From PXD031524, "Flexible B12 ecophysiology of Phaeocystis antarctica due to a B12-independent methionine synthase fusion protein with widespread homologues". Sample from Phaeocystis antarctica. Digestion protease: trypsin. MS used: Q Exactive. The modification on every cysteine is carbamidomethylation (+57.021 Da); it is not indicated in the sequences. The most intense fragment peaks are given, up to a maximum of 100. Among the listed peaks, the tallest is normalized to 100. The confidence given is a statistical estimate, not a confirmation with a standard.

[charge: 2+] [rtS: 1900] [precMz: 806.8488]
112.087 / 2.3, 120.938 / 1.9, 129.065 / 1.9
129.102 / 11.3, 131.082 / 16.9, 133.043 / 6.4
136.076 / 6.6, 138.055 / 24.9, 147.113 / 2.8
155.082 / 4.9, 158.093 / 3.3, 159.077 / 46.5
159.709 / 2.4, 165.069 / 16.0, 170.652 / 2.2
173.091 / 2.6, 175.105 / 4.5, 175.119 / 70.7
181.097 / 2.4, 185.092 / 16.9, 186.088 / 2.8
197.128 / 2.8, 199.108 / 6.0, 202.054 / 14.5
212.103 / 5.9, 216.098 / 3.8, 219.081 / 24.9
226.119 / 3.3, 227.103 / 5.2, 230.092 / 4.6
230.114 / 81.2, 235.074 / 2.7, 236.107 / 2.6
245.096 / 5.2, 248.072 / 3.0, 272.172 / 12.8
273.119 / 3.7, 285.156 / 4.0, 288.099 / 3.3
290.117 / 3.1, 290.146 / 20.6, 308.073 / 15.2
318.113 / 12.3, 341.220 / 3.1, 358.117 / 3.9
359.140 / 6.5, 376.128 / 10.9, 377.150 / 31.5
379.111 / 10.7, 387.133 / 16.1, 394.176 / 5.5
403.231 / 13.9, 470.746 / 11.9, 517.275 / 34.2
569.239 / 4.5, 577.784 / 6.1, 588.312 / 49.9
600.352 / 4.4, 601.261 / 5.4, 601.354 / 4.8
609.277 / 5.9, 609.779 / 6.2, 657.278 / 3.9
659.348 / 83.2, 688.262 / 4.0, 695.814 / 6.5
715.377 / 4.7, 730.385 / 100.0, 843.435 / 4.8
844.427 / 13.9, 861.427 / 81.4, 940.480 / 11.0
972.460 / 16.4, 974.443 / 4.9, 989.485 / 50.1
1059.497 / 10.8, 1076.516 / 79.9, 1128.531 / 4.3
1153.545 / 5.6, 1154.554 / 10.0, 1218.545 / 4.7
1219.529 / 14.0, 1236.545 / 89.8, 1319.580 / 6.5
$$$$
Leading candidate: SAAM[Oxidation]CSQMAAANLDR [confident, 99%]
Modified residues: oxidation on M4 | Chemical formula: C61H105N21O24S3 | Theoretical neutral mass: 1611.6803 Da | Matched intensity: 75% | Backbone bonds with an ion: 13 of 14 | Order not fixed by the main ion series: S1-A2
What each peak is:
imm. R-NH3: 112.087
a2: 131.082
imm. C(cam): 133.043
y1-NH3: 158.093
b2: 159.077
y1: 175.119
int. AN: 186.088
b3-H2O: 212.103
int. SQ: 216.098
int. AM[Oxidation]: 219.081
b3: 230.114
int. CS: 248.072
y2-NH3: 273.119
int. AAM[Oxidation]: 290.117
y2: 290.146
int. M[Oxidation]C: 308.073
int. CSQ-H2O: 358.117
b4-H2O: 359.140
int. CSQ: 376.128
b4: 377.150
int. AM[Oxidation]C: 379.111
y3: 403.231
y4: 517.275
y5: 588.312
y6: 659.348
y7: 730.385
y8: 861.427
y9-NH3: 972.460
y9: 989.485
y10-NH3: 1059.497
y10: 1076.516
y11-H2O: 1218.545
y11-NH3: 1219.529
y11: 1236.545
y12-CH4SO: 1319.580